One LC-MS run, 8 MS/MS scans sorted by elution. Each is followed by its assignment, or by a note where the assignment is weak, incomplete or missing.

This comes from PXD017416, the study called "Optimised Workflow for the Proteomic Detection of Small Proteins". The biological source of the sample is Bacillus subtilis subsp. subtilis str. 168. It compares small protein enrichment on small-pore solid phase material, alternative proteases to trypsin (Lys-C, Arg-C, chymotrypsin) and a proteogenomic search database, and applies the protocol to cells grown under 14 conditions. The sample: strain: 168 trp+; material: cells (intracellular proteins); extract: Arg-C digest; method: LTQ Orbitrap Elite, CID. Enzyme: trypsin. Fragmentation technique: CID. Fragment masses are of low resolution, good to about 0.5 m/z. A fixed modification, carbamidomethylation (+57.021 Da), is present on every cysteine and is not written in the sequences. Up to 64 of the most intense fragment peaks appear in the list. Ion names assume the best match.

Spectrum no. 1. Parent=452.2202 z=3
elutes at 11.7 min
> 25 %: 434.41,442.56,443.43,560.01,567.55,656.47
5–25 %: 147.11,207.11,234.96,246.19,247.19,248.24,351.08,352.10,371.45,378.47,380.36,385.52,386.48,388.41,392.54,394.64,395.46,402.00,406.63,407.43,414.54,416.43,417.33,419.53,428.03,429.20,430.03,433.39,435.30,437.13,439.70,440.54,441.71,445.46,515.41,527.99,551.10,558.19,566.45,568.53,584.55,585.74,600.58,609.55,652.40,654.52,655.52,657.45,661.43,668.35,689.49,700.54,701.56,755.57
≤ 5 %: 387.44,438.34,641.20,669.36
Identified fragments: y3 437.13; y4 566.45; y5²⁺ 352.10; y9²⁺ 560.01; y10²⁺ 609.55; y10³⁺ 406.63; b3 351.08; b6 652.40; b7²⁺ 395.46
Sequence: HVNSVDHEYVR (prob. 70%); or something else (prob. 30%)

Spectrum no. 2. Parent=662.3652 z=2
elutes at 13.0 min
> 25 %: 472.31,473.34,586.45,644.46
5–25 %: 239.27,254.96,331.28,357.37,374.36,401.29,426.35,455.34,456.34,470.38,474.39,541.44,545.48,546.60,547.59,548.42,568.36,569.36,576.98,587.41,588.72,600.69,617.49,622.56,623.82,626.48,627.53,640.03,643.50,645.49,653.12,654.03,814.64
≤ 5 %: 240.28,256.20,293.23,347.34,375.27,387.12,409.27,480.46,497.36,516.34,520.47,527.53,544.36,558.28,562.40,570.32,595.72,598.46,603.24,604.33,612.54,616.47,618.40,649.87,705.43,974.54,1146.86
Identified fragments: no assignments
Sequence: unknown

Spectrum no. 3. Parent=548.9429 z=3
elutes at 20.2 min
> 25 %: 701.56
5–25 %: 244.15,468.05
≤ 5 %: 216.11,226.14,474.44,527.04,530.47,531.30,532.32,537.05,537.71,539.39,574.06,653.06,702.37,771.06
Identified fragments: y13²⁺ 653.06; y14²⁺ 701.56; y14³⁺ 468.05; b2 244.15; b2-H2O 226.14; b6-NH3 539.39
Sequence: NEPGTGTVSAAKDLER (prob. 90%)
Taxon: Bacillus subtilis

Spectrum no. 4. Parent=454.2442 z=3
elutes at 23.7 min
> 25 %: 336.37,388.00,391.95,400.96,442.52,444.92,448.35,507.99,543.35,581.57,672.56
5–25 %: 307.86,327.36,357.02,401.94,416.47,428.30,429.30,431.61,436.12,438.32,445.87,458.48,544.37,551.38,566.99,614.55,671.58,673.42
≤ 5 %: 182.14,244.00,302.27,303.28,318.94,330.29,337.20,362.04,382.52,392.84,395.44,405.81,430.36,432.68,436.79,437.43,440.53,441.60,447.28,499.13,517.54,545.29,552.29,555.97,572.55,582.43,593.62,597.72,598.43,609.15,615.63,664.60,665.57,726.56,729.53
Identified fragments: no assignments
Sequence: unknown

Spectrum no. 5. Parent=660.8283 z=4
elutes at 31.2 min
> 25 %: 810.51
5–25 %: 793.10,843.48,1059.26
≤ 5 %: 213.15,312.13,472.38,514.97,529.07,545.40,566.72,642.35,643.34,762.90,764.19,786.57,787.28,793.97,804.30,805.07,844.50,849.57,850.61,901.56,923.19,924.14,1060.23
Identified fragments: y2 312.13; y13²⁺ 793.10; y14²⁺ 849.57; y19³⁺ 762.90; y20³⁺ 786.57; y21³⁺ 810.51
Sequence: IVAAKQGQFLGCSFHPELTEDHR (prob. 90%)
Taxon: Bacillus subtilis

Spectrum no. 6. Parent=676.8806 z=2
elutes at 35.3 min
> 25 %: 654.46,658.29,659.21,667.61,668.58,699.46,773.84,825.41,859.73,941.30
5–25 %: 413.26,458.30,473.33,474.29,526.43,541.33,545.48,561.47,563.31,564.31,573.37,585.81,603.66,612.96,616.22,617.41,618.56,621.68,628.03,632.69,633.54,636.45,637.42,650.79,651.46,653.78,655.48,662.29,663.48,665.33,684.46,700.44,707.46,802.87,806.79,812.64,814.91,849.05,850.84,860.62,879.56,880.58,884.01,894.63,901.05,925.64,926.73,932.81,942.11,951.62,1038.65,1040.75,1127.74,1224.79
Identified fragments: no assignments
Sequence: unassigned

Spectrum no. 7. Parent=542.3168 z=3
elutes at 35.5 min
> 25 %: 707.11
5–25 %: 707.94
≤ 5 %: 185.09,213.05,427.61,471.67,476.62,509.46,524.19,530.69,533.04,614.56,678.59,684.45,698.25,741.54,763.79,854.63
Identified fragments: y12²⁺ 614.56; y13²⁺ 678.59; y14²⁺ 707.11; y15²⁺ 763.79; y15³⁺ 509.46; b2 213.05; a2 185.09
Sequence: VIGQDEAVVAVAKAVR (prob. 90%)
Taxon: Bacillus subtilis

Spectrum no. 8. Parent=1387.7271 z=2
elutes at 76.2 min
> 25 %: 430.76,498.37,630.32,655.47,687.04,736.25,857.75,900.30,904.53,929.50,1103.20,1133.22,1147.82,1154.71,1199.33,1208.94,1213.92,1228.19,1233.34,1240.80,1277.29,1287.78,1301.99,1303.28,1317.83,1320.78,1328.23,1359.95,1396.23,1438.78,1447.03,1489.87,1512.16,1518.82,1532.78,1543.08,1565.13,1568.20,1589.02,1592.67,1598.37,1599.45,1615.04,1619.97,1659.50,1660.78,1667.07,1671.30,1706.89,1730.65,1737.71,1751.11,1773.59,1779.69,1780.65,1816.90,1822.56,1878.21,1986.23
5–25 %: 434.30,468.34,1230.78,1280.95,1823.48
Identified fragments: no assignments
Sequence: none found